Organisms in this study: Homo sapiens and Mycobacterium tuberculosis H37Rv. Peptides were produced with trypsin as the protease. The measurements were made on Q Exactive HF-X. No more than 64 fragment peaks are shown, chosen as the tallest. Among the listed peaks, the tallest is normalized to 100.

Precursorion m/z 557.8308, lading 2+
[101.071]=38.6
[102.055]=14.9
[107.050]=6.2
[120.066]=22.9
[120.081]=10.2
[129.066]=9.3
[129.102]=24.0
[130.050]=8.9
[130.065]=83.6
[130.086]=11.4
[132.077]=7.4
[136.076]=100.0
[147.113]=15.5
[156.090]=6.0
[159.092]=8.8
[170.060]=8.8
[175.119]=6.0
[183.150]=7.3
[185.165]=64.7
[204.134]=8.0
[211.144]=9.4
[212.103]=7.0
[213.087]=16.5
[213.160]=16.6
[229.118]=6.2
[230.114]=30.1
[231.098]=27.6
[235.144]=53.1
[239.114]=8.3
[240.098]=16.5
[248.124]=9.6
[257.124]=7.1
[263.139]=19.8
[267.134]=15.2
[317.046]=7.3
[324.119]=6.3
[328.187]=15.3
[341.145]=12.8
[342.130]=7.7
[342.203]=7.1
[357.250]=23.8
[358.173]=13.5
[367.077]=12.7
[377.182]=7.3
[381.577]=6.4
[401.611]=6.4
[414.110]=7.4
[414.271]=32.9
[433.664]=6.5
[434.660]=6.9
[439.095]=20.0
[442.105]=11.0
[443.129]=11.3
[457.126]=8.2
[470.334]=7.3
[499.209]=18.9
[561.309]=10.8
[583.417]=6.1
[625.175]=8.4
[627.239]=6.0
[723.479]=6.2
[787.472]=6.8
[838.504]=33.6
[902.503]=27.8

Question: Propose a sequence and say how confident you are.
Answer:
1) VIDLIM(ox)PIGK - 99%

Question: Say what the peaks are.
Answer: 129.10 y1-H2O | 130.09 y1-NH3 | 147.11 y1 | 185.17 a2 | 204.13 y2 | 213.16 b2 | 328.19 b3 | 414.27 y4 | 561.31 y5 | 723.48 y7-CH4SO | 787.47 y7 | 838.50 y8-CH4SO | 902.50 y8

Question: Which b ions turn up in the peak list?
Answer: b2 and b3.

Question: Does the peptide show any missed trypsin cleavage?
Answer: No, none.

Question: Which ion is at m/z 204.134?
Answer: The m/z 204.134 peak is y2, meaning the last 2 residues (GK), charge 1+.

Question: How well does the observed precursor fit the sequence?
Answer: Calc. m/z 557.8307, error +0.3 ppm.